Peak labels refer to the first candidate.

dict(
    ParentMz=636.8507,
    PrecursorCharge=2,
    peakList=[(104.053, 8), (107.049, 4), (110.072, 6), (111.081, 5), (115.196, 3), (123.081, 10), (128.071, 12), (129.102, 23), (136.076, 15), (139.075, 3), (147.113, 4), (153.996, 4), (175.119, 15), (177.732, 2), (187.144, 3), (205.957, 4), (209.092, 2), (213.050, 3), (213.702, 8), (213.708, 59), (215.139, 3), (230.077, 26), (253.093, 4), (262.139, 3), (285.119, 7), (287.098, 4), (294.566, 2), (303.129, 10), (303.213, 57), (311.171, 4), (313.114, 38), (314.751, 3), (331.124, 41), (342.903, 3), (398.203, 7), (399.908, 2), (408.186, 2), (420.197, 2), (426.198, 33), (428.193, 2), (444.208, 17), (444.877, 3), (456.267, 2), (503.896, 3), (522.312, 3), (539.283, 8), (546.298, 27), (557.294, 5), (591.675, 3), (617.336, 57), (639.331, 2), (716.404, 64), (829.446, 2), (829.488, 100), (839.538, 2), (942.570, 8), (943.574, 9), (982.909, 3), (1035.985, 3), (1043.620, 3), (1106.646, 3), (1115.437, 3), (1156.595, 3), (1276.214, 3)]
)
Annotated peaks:
| m/z | ion |
|---|---|
| 175.119 | y1 |
| 187.144 | int TI-CO |
| 213.050 | b2-NH3 |
| 215.139 | int TI |
| 230.077 | b2 |
| 303.129 | a3 |
| 303.213 | y2 |
| 313.114 | b3-H2O |
| 331.124 | b3 |
| 426.198 | b4-H2O |
| 444.208 | b4 |
| 522.312 | y10(2+) |
| 539.283 | b5-H2O |
| 546.298 | y5 |
| 557.294 | b5 |
| 617.336 | y6 |
| 639.331 | b6-NH3 |
| 716.404 | y7 |
| 829.488 | y8 |
| 942.570 | y9 |
| 943.574 | y9 isotope |
| 1043.620 | y10 |
Top hit: DNTILVAGADKR
Estimated confidence: confident
Modifications: none; Chemical formula: C53H93N17O19; Calculated monoisotopic mass: 1271.6834 Da; Precursor error: +2.7 ppm; Explained intensity: 68%; Bond coverage: 8 of 11; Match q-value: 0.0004; Neutral mass: 1271.687 Da; Order taken from the database: D1-N2, G8-D10

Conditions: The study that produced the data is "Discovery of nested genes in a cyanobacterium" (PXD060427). organism=Synechocystis sp. PCC 6803. Recorded for this sample: strain: PCC 6803 wild type; material: cells; genotype: wild type carrying rhamnose-inducible FLAG-tagged protein plasmid; medium: CD medium, high-density cultivation; time: 24 h after rhamnose induction; extract: anti-FLAG co-immunoprecipitation eluate. Cleavage enzyme: trypsin. Instrument of acquisition: Q Exactive HF. Fragment m/z values are singly charged equivalents where a charge could be assigned, and as recorded otherwise.